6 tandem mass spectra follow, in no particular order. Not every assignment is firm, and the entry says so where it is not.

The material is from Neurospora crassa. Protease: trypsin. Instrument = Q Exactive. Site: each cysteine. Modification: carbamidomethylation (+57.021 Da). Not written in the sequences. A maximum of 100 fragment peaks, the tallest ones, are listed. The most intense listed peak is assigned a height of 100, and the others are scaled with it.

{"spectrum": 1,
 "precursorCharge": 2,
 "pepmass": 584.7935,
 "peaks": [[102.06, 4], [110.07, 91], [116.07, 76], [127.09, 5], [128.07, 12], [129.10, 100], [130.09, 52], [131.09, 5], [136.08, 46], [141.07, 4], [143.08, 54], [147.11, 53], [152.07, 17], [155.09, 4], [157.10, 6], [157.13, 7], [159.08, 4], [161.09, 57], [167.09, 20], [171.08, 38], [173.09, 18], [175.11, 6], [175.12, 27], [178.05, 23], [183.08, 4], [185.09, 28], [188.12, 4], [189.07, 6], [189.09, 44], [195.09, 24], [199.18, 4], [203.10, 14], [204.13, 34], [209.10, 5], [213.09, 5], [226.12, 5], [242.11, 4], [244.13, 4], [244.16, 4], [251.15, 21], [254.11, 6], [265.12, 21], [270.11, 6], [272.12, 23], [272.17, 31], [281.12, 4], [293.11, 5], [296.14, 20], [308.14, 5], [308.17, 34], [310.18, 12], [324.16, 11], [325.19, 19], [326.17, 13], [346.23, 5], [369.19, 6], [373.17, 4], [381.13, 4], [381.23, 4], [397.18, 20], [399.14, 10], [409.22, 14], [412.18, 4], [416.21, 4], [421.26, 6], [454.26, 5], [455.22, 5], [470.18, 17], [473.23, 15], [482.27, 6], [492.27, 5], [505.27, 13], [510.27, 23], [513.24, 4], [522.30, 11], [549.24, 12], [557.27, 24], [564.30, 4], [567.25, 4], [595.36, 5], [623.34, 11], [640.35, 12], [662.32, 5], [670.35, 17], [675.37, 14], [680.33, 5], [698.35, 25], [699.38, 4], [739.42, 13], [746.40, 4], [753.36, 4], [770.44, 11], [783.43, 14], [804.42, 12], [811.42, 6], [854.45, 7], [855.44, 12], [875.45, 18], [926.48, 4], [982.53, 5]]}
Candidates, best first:
  CTHALLGPDGK - secure
Calculated monoisotopic mass: 1167.5706 Da; Intensity explained: 26%; Cleavages seen: 7 of 10; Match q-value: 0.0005; Organism: Neurospora crassa; Order not fixed by the main ion series: C1-T2, P8-D9
Labelled peaks: [(129.10, "y1-H2O"), (110.07, "H immonium"), (147.11, "y1"), (130.09, "y1-NH3"), (204.13, "y2"), (470.18, "b4"), (473.23, "y5"), (770.44, "y8"), (399.14, "b3"), (454.26, "y9++"), (455.22, "y5-H2O"), (416.21, "y4"), (753.36, "b7"), (381.13, "b3-H2O")]

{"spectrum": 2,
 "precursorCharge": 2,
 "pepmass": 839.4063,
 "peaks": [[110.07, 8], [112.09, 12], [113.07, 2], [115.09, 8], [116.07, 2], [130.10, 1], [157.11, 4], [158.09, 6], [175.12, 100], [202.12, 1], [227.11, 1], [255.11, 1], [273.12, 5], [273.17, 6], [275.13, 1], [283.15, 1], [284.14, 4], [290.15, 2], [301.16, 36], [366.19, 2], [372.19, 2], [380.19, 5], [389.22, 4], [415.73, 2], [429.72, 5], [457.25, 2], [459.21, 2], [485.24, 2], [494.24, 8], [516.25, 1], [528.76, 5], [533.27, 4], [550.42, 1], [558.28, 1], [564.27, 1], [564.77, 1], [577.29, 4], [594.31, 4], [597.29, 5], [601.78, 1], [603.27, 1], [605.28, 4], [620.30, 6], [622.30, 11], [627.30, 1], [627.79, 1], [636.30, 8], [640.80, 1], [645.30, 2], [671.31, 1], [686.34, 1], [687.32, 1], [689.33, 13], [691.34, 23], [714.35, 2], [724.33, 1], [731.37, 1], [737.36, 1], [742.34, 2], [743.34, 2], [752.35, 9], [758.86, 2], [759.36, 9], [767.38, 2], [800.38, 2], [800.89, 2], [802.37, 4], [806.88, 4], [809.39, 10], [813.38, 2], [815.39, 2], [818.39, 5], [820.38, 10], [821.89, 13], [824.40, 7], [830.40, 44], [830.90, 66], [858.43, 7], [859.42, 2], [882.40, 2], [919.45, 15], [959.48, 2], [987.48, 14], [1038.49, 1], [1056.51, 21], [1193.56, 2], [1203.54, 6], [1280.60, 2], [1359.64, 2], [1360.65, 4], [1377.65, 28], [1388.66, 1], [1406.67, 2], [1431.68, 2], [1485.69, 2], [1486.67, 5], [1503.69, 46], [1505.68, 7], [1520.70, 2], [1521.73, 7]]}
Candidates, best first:
  GSRPSHHVEASGSVDR - secure
Calculated monoisotopic mass: 1676.7979 Da; Intensity explained: 84%; Cleavages seen: 14 of 15; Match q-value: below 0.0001; Organism: Neurospora crassa; Order not fixed by the main ion series: G1-S2
Labelled peaks: [(175.12, "y1"), (830.90, "precursor-NH3++"), (1503.69, "b15"), (830.40, "precursor-H2O++"), (301.16, "b3"), (1377.65, "y13"), (691.34, "y7"), (1056.51, "y10"), (919.45, "y9"), (987.48, "b9"), (689.33, "y13++"), (112.09, "R-NH3 immonium"), (622.30, "b6"), (820.38, "y8"), (759.36, "b7"), (752.35, "b15++"), (636.30, "b13-H2O++"), (494.24, "b9++"), (110.07, "H immonium"), (858.43, "b8"), (620.30, "y6"), (273.17, "a3"), (158.09, "y1-NH3"), (429.72, "b8++"), (273.12, "y2-NH3"), (597.29, "y11++"), (1486.67, "b15-NH3"), (528.76, "y10++"), (605.28, "b6-NH3"), (157.11, "y1-H2O"), (284.14, "b3-NH3"), (594.31, "a6"), (533.27, "y5"), (802.37, "y8-H2O"), (389.22, "y3"), (290.15, "y2"), (459.21, "y4-NH3"), (959.48, "a9"), (1193.56, "y11"), (645.30, "b13++"), (742.34, "b7-NH3"), (1359.64, "y13-H2O"), (767.38, "y14++"), (758.86, "y14-NH3++"), (743.34, "b15-H2O++"), (485.24, "b5"), (372.19, "y3-NH3"), (1485.69, "b15-H2O"), (457.25, "a5"), (1280.60, "y12"), (687.32, "int PSHHVE"), (275.13, "int HH"), (558.28, "int PSHHV"), (516.25, "y5-NH3"), (1038.49, "y10-H2O"), (564.77, "b11-NH3++"), (731.37, "a7"), (1388.66, "b14"), (564.27, "b11-H2O++"), (601.78, "b12++"), (640.80, "y12++"), (603.27, "y6-NH3"), (283.15, "b3-H2O")]

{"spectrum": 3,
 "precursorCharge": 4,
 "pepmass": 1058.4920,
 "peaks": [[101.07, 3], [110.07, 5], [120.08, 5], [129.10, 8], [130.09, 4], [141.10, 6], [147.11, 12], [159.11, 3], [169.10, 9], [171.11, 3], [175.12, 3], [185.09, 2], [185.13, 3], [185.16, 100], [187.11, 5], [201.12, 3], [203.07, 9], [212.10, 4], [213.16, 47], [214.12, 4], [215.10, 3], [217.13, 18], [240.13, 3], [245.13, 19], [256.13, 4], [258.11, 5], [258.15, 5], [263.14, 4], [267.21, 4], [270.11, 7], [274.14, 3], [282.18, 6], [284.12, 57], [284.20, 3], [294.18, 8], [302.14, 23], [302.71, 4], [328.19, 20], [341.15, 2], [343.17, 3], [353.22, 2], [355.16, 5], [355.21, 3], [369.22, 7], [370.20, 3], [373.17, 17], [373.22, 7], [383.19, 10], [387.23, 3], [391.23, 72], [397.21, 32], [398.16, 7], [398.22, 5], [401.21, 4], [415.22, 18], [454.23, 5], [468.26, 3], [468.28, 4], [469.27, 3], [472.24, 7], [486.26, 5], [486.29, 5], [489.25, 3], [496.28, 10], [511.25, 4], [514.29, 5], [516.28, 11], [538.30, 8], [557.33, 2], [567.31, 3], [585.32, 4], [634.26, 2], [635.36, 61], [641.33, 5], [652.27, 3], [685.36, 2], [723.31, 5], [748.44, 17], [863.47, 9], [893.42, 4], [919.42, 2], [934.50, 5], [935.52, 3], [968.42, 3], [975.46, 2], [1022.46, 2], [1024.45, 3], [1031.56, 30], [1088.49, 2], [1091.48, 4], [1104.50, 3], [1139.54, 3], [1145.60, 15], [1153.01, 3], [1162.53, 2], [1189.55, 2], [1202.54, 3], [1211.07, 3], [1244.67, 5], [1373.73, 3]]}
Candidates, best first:
  IVDSVAPGDS[Phospho]ASHAGIES[Phospho]PSHSQLGGIQEVNPADIPFPFK - outside chance
  IVDSVAPGDSASHAGIES[Phospho]PSHS[Phospho]QLGGIQEVNPADIPFPFK - outside chance
  IVDSVAPGDSAS[Phospho]HAGIES[Phospho]PSHSQLGGIQEVNPADIPFPFK - outside chance
  IVDSVAPGDSASHAGIES[Phospho]PS[Phospho]HSQLGGIQEVNPADIPFPFK - outside chance
Positional isomers that this scan does not fully resolve.
Labelled peaks, taking the likeliest candidate: [(185.16, "a2"), (391.23, "y3"), (635.36, "y5"), (284.12, "int PAD"), (213.16, "b2"), (397.21, "b4-H2O"), (1031.56, "y9"), (302.14, "int VDS"), (328.19, "b3"), (245.13, "int PF"), (217.13, "int PF-CO"), (415.22, "b4"), (748.44, "y6"), (373.17, "int DSVA"), (1145.60, "y10"), (147.11, "y1"), (516.28, "y9++"), (496.28, "b5-H2O"), (203.07, "int DS"), (169.10, "int AP"), (863.47, "y7"), (294.18, "y2"), (129.10, "y1-H2O"), (538.30, "y4"), (373.22, "y3-H2O"), (270.11, "int PGD"), (141.10, "int AP-CO"), (187.11, "int SV"), (258.11, "int QE"), (514.29, "b5"), (258.15, "int SVA"), (110.07, "H immonium"), (120.08, "F immonium"), (934.50, "y8"), (641.33, "int PADIPF"), (1244.67, "y11"), (401.21, "int VDSV"), (130.09, "y1-NH3"), (212.10, "int NP"), (585.32, "b6"), (214.12, "int VN"), (215.10, "int VD"), (240.13, "int SVA-H2O"), (159.11, "int SV-CO"), (101.07, "Q immonium"), (489.25, "int PFPF"), (171.11, "int VA"), (387.23, "a4"), (567.31, "b6-H2O"), (557.33, "a6"), (341.15, "int APGD"), (185.09, "int PS")]

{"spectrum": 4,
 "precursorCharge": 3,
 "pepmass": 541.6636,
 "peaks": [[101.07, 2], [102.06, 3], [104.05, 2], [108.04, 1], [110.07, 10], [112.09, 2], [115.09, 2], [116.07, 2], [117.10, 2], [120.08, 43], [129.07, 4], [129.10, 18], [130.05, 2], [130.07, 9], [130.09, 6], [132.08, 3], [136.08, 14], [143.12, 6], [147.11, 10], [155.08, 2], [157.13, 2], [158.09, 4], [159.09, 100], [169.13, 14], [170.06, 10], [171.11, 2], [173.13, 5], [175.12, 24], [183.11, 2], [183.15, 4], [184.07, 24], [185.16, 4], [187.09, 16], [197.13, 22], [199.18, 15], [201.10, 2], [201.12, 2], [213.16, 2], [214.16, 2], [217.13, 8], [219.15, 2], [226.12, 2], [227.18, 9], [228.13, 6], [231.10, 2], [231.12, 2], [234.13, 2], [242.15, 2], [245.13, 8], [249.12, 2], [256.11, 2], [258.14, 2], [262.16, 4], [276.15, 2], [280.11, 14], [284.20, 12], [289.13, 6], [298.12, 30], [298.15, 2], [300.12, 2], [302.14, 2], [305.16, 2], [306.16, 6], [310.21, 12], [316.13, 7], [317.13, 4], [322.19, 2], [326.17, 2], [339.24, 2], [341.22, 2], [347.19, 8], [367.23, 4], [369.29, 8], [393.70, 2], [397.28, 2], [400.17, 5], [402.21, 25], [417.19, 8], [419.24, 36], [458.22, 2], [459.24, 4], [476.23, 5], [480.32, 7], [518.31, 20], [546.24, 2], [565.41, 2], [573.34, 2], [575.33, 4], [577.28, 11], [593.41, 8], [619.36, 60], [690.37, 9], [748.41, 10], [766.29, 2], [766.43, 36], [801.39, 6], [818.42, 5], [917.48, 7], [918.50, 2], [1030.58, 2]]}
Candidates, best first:
  LLGIPVIVQLTEAEK - probable
Calculated monoisotopic mass: 1621.9655 Da; Intensity explained: 18%; Cleavages seen: 12 of 14; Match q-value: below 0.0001; Organism: Neurospora crassa; Order not fixed by the main ion series: P5-V6
Labelled peaks: [(129.10, "y1-H2O"), (199.18, "a2"), (284.20, "b3"), (577.28, "y5"), (147.11, "y1"), (690.37, "y6"), (227.18, "b2"), (369.29, "a4"), (593.41, "b6"), (347.19, "y3"), (917.48, "y8"), (801.39, "y7-NH3"), (130.09, "y1-NH3"), (818.42, "y7"), (476.23, "y4"), (102.06, "E immonium"), (101.07, "Q immonium"), (258.14, "y2-H2O"), (565.41, "a6"), (397.28, "b4"), (1030.58, "y9"), (276.15, "y2"), (458.22, "y4-H2O")]

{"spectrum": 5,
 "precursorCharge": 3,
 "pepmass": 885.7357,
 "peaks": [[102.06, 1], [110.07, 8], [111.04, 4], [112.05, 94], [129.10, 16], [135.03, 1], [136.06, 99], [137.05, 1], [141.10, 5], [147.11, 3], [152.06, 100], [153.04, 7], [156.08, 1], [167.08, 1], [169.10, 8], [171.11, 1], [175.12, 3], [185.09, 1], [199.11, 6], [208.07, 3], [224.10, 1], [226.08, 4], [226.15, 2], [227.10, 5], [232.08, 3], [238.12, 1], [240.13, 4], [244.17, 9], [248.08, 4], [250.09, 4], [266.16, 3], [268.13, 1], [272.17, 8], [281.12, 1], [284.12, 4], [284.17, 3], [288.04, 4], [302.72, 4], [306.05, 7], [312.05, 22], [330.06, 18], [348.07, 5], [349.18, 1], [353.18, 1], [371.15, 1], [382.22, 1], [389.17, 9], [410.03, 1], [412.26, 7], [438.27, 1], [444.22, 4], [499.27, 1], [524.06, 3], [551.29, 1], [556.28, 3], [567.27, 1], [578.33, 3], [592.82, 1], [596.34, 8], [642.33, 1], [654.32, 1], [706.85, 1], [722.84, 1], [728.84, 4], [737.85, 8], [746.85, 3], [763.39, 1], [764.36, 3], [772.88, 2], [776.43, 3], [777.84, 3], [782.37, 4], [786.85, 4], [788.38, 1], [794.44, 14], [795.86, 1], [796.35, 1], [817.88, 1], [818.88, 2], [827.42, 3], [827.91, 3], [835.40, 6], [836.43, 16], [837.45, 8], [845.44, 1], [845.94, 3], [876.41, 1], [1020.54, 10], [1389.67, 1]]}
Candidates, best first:
  ESEKPAS[Phospho]APTNGASNNPEPTPSPAPK - uncertain
  ESEKPASAPTNGAS[Phospho]NNPEPTPSPAPK - outside chance
  ES[Phospho]EKPASAPTNGASNNPEPTPSPAPK - outside chance
  ESEKPASAPT[Phospho]NGASNNPEPTPSPAPK - outside chance
Positional isomers that this scan does not fully resolve.
Organism: Neurospora crassa
Labelled peaks, taking the likeliest candidate: [(129.10, "y1-H2O"), (794.44, "y8"), (1020.54, "y10"), (244.17, "y2"), (596.34, "y6"), (412.26, "y4"), (782.37, "b8-H3PO4"), (776.43, "y8-H2O"), (578.33, "y6-H2O"), (147.11, "y1"), (226.15, "y2-H2O"), (102.06, "a1"), (817.88, "b17-H3PO4++"), (1389.67, "y14-NH3")]

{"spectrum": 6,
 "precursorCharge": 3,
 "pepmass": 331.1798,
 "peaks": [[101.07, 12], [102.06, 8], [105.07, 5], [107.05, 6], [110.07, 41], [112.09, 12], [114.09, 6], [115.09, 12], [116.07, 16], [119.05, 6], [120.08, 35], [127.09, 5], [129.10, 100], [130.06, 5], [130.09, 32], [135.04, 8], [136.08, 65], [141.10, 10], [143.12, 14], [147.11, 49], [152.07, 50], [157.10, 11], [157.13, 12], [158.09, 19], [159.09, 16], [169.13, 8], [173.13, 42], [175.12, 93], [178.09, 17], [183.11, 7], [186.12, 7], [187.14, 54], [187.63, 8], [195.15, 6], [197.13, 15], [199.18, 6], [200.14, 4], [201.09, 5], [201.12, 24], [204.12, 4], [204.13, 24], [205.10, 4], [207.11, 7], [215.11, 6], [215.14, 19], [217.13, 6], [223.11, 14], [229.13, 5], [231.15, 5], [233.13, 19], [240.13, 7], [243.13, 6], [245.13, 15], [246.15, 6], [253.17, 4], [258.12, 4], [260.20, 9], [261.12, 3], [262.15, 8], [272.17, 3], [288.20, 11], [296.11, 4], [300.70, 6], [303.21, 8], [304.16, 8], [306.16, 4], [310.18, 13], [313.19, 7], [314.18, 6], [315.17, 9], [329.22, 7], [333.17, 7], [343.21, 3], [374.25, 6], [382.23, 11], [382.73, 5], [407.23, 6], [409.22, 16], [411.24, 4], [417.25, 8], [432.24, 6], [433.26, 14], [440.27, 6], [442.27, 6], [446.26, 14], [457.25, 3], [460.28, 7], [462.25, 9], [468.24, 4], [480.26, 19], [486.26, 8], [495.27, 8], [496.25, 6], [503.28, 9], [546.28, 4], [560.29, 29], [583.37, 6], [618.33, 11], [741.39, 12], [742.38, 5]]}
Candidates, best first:
  M[Oxidation]IIDEAKR - probable
Calculated monoisotopic mass: 990.5168 Da; Intensity explained: 15%; Cleavages seen: 5 of 7; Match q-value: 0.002; Organism: Neurospora crassa; Order not fixed by the main ion series: M1-I2, D4-E5
Labelled peaks: [(175.12, "y1"), (158.09, "y1-NH3"), (233.13, "a2"), (197.13, "b2-CH4SO"), (112.09, "R-NH3 immonium"), (618.33, "y5"), (102.06, "E immonium"), (187.63, "y3++"), (303.21, "y2"), (374.25, "y3"), (261.12, "b2")]